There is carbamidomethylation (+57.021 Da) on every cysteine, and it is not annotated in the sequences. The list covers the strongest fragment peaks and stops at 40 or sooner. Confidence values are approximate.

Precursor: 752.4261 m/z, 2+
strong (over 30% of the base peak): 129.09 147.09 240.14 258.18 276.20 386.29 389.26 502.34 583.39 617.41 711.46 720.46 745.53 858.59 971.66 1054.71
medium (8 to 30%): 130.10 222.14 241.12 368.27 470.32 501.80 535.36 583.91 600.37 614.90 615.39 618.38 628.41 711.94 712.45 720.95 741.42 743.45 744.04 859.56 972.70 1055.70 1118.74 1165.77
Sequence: EKQM(ox)IIKDILEK (0.99)
Modifications: oxidation on M4; Error: -0.1 ppm; Intensity explained: 65%; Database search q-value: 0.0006; Neutral mass: 1502.838 Da; Order not fixed by the main ion series: E1-K2
Peaks accounted for: 129.09 y1-H2O; 240.14 b2-H2O; 258.18 b2; 502.34 y4; 389.26 y3; 858.59 y7; 276.20 y2; 745.53 y6; 147.09 y1; 386.29 b3; 617.41 y5; 971.66 y8; 614.90 b10(2+) or y10-H2O(2+); 743.45 precursor-H2O(2+); 368.27 b3-H2O; 600.37 y5-NH3; 1118.74 y9; 972.70 y8 13C; 628.41 b5-H2O; 741.42 b6-H2O; 859.56 y7 13C; 501.80 b8(2+)

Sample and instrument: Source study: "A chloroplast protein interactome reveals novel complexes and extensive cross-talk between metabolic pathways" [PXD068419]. The biological source of the sample is Chlamydomonas reinhardtii. Sample conditions: material: cells; genotype: expressing Venus-3xFLAG-tagged chloroplast protein; treatment: anti-FLAG affinity purification; medium: TP medium, air bubbling, 150 umol photons m-2 s-1 light; extract: FLAG pull-down eluate, in-gel tryptic digest. The enzyme used for digestion was trypsin. Data were collected on Orbitrap Fusion Lumos. Fragment m/z values are accurate only to about 0.5.